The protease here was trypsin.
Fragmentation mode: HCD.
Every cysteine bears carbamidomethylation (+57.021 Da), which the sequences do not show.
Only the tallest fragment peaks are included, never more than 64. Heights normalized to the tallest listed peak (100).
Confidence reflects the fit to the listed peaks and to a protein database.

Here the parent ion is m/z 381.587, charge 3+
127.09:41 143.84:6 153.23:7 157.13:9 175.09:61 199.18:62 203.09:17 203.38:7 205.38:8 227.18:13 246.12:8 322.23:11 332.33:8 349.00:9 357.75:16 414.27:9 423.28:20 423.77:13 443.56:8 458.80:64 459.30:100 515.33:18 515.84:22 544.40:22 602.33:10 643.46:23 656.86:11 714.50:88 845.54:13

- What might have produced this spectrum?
  LLAMAVIRKK
Confidence: 99%

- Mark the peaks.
  175.09 (int. AM-CO), 199.18 (a2), 203.09 (int. AM), 227.18 (b2), 322.23 (y5^2+), 357.75 (y6^2+), 423.28 (y7^2+), 458.80 (y8^2+), 515.33 (y9^2+), 515.84 (y9^2+ M+1), 544.40 (y4), 643.46 (y5), 714.50 (y6), 845.54 (y7)